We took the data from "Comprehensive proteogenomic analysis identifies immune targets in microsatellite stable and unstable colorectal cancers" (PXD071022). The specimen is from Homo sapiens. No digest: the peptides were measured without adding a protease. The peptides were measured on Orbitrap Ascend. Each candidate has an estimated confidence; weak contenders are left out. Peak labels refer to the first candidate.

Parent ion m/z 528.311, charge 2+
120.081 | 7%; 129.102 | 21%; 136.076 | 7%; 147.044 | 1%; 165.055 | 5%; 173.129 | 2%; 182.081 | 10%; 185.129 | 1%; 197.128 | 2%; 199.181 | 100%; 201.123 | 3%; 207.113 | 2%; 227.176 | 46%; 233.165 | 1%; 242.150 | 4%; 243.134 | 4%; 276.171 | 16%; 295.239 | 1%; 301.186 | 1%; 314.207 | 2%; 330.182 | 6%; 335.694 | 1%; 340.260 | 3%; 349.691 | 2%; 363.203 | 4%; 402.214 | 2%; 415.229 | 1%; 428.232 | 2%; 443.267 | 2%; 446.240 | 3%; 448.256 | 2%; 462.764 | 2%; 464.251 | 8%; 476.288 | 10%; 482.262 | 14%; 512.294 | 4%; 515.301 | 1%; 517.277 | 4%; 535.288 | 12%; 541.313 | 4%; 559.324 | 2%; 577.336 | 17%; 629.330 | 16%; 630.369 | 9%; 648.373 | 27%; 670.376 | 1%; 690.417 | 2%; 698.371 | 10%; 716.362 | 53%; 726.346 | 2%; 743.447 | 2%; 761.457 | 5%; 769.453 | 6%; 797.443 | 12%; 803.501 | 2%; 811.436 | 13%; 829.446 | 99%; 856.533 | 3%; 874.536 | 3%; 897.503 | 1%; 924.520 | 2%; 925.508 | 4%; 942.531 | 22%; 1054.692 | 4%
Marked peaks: [(182.081, "y(1)+"), (482.262, "y(4)+"), (629.330, "y(5)+"), (716.362, "y(6)+"), (829.446, "y(7)+"), (415.229, "y(7)++"), (942.531, "y(8)+"), (227.176, "b(2)+"), (340.260, "b(3)+"), (803.501, "b(7)+"), (874.536, "b(8)+"), (464.251, "y(4)-H2O+"), (811.436, "y(7)-H2O+"), (924.520, "y(8)-H2O+"), (925.508, "y(8)-NH3+"), (462.764, "y(8)-H2O++"), (856.533, "b(8)-H2O+"), (199.181, "a(2)+"), (173.129, "int. LS-CO"), (201.123, "int. LS"), (276.171, "int. FK"), (301.186, "int. KTA"), (314.207, "int. LLS"), (363.203, "int. SFK"), (448.256, "int. FKTA"), (476.288, "int. LSFK"), (120.081, "imm F"), (136.076, "imm Y")]
Sequence: ILLSFKTAY
ID confidence: 99%
PTMs: none | Chemical formula: C52H82N10O13 | Intensity explained: 71% | Organism: Homo sapiens